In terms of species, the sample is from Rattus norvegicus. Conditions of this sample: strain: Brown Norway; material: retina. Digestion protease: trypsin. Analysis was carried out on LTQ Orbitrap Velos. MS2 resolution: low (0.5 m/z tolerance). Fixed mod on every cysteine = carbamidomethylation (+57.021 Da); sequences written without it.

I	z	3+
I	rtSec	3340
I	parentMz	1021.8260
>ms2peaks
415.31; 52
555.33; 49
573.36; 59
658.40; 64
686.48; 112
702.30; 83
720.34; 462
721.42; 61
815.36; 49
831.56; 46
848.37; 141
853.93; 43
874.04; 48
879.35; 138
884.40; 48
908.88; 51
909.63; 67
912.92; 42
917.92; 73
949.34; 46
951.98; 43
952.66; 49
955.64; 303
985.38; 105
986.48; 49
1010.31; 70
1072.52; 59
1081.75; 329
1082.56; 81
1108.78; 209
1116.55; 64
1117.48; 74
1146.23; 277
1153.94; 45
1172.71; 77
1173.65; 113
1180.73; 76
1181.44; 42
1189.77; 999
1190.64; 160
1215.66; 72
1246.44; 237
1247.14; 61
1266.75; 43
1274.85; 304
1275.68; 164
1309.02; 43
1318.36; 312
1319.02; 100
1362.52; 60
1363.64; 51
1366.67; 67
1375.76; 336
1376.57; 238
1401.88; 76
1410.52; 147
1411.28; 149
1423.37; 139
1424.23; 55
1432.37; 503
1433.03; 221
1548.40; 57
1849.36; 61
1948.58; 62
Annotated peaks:
ion	m/z
y4	415.31
y7 +PHA	720.34
y8 +Q	848.37
y9 +H	985.38
y10 +M	1116.55
y11 +V	1215.66
y12 +F	1362.52
y15 2+ +HMW	908.88
y18 2+ +LMT	1081.75
y19 2+ +E	1146.23
y20 2+ +S	1189.77
y21 2+ +I	1246.44
y22 2+ +G	1274.85
y23 2+ +S	1318.36
y23 3+	879.35
y24 2+ +D	1375.76
y25 2+ +L	1432.37
b6	573.36
b7 +I	686.48
b19 2+	1108.78
b20 2+ +Q	1172.71
b25 2+	1410.52
y7-H2O	702.30
y18-H2O 2+	1072.52
y23-H2O 2+	1309.02
y25-H2O 2+	1423.37
b6-H2O	555.33
b9-H2O	884.40
a7	658.40
y7 isotope	721.42
y9 isotope	986.48
y12 isotope	1363.64
Candidates, best first:
  TVLDSGISELMTHMWFVMHQPHAGNPK (confidence 99%)
Formula: C136H207N37O38S3
Mass error: -0.1 ppm
Explained intensity: 67%
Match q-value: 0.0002
Protein match: Alpha-crystallin A chain (Cryaa, P24623)
Residues: 55-81
Protein's organism: Rattus norvegicus
Measured neutral mass: 3062.456 Da
Residues whose order the peaks leave open: T1-V2, L10-T12, H13-W15, P21-A23, G24-N25, P26-K27